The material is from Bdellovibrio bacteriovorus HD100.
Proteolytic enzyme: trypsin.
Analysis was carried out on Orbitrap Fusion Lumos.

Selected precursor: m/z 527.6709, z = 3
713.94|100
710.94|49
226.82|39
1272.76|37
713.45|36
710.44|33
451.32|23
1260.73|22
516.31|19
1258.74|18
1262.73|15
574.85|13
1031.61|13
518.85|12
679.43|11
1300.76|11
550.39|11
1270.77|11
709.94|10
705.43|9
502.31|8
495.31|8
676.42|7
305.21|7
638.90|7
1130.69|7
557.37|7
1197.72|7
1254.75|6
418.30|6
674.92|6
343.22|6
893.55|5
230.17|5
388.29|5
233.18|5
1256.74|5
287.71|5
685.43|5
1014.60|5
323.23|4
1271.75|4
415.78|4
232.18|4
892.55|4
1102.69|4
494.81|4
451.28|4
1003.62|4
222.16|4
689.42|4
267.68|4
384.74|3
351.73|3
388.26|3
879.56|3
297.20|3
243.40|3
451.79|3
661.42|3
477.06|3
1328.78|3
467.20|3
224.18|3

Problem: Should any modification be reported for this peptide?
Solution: Yes, it carries a TMTpro tag on the N-terminus and a TMTpro tag on K8.

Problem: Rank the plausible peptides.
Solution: (tmtpro)-IRQTVEVK(tmtpro) (confidence 0.99)

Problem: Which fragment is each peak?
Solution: b2^2 287.71, intact tag 305.21, b3-NH3^2 343.22, b3^2 351.73, b1 418.30, y1 451.32, b5^2 451.79, b6^2 516.31, y2 550.39, b2-NH3 557.37, y3-H2O 661.42, y3 679.43, b3-NH3 685.43, y5 879.56, a6 1003.62, b6-NH3 1014.60, b6 1031.61, a7 1102.69, b7 1130.69